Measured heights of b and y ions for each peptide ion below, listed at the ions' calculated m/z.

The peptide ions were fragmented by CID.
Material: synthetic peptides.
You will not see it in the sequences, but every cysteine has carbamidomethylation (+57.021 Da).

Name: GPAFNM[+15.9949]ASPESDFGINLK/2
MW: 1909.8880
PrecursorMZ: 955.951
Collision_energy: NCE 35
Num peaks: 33
373.187 2 b4
374.240 12 y3
487.324 7 y4
511.761 2 y9++
544.345 8 y5
560.288 2 y10++
634.265 4 b6
639.322 2 y12++
691.414 21 y6
705.302 5 b7
712.840 4 y13++
769.861 5 y14++
792.334 18 b8
806.441 8 y7
843.396 9 y15++
878.914 3 y16++
893.473 15 y8
927.441 11 y17++
1018.430 5 b10
1022.515 3 y9
1105.462 4 b11
1119.568 100 y10
1206.600 43 y11
1220.489 14 b12
1277.637 28 y12
1367.557 6 b13
1424.579 14 b14
1537.663 11 b15
1538.716 15 y14
1651.706 3 b16
1685.784 2 y15
1756.821 2 y16
1764.790 3 b17

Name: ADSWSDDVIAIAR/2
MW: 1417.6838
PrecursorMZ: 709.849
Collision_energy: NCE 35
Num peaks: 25
246.156 47 y2
274.103 8 b3
359.240 25 y3
430.277 74 y4
436.745 1 y8++
460.183 9 b4
480.261 2 y9++
543.361 44 y5
547.215 9 b5
573.301 14 y10++
616.817 52 y11++
642.430 29 y6
662.242 18 b6
674.331 19 y12++
757.457 20 y7
777.269 8 b7
872.484 31 y8
876.337 24 b8
959.516 100 y9
989.421 38 b9
1060.458 20 b10
1145.595 11 y10
1173.542 48 b11
1232.627 3 y11
1244.579 7 b12

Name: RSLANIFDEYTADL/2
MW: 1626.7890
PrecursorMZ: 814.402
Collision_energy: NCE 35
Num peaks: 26
247.129 6 y2
318.166 5 y3
357.224 2 b3
401.732 2 b7++
419.214 12 y4
428.262 7 b4
523.767 4 b9++
542.305 10 b5
582.277 17 y5
605.299 8 b10++
655.389 77 b6
691.341 25 b12++
711.320 7 y6
748.854 100 b13++
802.457 30 b7
826.346 3 y7
917.484 23 b8
973.415 24 y8
1046.526 48 b9
1086.499 5 y9
1200.542 6 y10
1209.590 62 b10
1271.579 2 y11
1310.638 24 b11
1381.675 19 b12
1496.702 3 b13

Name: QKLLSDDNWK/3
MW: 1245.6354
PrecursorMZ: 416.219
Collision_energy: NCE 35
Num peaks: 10
333.192 12 y2
339.148 38 y5++
382.664 100 y6++
400.711 12 b7++
447.235 50 y3
550.772 25 b9++
559.796 25 y9++
562.262 88 y4
677.289 75 y5
764.321 50 y6

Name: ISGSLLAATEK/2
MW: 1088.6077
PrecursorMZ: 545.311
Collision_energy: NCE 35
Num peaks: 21
201.123 15 b2
258.145 3 b3
276.155 3 y2
345.177 11 b4
377.203 19 y3
416.742 3 y8++
445.253 2 y9++
448.240 28 y4
458.261 25 b5
488.769 8 y10++
519.277 49 y5
571.345 19 b6
632.361 79 y6
642.382 13 b7
713.419 13 b8
745.445 29 y7
814.467 2 b9
832.477 11 y8
889.499 100 y9
943.509 3 b10
976.531 44 y10